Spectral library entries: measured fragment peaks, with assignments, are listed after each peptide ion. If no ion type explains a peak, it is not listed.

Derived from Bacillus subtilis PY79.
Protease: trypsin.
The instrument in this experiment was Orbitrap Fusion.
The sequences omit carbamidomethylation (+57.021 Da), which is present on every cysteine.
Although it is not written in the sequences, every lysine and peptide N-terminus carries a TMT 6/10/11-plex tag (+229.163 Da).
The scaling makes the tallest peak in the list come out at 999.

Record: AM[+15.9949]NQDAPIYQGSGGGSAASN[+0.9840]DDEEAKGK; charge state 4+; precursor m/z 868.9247
136.076 243 imm(Y)
230.171 514 intact tag
376.277 218 y(1)
433.299 105 y(2)
448.244 74 b(2)
690.347 82 b(4)
732.886 103 y(9) 2+
741.376 369 b(5)-CH4SO
790.557 74 y(3)
805.378 620 b(5)
811.922 136 y(11) 2+
812.416 342 b(6)-CH4SO
861.595 158 y(4)
876.411 999 b(6)
909.465 60 b(7)-CH4SO
973.467 117 b(7)
990.640 96 y(5)
1022.550 154 b(8)-CH4SO
1058.553 101 a(8)
1086.547 284 b(8)
1119.682 351 y(6)
1234.706 279 y(7)
1349.729 438 y(8)
1533.785 49 y(10)-H2O
1551.797 430 y(10)
1780.898 128 y(13)
1837.924 97 y(14)
1894.947 135 y(15)
1951.969 171 y(16)
2039.008 68 y(17)
2096.021 195 y(18)
2207.052 57 y(19)-NH3
P(correct): 99%